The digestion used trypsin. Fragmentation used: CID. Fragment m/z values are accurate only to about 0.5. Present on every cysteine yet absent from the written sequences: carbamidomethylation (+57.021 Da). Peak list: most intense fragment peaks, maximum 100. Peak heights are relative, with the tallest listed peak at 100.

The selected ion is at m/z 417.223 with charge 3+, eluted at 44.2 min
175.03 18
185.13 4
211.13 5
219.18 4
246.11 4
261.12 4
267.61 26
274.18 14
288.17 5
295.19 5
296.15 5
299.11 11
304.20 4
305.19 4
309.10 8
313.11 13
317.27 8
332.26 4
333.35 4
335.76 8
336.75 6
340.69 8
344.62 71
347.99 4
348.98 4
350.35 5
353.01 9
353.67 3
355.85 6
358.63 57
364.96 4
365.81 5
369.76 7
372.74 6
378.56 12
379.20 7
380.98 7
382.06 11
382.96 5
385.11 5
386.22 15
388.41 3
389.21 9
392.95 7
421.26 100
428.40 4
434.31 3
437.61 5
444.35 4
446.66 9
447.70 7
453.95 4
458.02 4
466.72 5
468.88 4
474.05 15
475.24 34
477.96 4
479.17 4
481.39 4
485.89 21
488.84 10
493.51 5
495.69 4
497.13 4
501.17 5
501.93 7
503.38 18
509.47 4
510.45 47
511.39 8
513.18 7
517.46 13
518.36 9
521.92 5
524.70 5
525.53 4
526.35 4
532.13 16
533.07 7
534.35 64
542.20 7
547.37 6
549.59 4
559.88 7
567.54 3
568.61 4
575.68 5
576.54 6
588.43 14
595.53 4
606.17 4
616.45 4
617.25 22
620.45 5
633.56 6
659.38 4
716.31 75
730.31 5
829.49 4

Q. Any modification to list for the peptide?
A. Negative.

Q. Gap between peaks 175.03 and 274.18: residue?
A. A difference of 99.15 is observed; it matches valine (V), residue mass 99.07.

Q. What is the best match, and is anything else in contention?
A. VHYGCVIFVR
Conf.: probable, 85%

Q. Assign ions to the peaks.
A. 175.03: y1; 267.61: y4(2+); 274.18: y2; 358.63: b6(2+); 421.26: y3; 488.84: b8(2+); 534.35: y4; 617.25: b5; 716.31: b6; 829.49: b7

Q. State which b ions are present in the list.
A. b5, b6, b7 and b8.